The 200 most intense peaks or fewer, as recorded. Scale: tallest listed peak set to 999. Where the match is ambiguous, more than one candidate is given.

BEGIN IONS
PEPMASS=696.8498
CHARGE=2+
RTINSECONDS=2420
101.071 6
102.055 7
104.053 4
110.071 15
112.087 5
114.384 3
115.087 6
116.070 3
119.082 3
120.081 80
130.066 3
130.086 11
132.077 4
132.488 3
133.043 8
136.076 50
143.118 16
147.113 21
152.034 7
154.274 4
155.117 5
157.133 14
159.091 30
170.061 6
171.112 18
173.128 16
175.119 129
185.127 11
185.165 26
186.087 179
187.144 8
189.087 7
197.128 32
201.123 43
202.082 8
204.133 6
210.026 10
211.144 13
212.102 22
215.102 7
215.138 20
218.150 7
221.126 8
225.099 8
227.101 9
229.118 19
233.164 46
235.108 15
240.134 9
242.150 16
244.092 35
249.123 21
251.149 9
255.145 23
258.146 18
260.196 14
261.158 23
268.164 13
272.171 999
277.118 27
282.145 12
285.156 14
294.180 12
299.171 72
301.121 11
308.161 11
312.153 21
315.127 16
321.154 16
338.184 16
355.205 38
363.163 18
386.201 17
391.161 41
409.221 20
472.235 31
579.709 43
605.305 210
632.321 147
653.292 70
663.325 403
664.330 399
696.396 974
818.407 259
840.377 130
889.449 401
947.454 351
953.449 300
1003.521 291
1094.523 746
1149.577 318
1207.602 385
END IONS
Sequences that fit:
1. GQLFENVFADPR 99%
Calculated monoisotopic mass: 1391.6834 Da | Precursor error: +1.2 ppm | Intensity explained: 46% | Cleavages seen: 7 of 11 | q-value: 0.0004 | Observed mass: 1391.685 Da
Peak labels:
immonium Q	101.071
immonium E	102.055
immonium R-17	112.087
immonium F	120.081
y1	175.119
b2	186.087
internal-LF-28	233.164
internal-QL	242.150
internal-EN	244.092
internal-FE-28	249.123
y2-17	255.145
internal-LF	261.158
y2	272.171
internal-FE	277.118
b3-17	282.145
b3	299.171
internal-FEN	391.161
y5	605.305
y7	818.407
y8	947.454
y9	1094.523
y10	1207.602

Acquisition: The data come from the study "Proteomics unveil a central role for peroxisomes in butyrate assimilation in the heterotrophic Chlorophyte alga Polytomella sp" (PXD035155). In terms of species, the sample is from Polytomella sp. SAG 198.80. The sample: strain: SAG 198.80; material: cells; medium: HBP medium with butyrate (1 gC/L); time: exponential growth phase. enzyme=trypsin. The instrument was Q Exactive HF.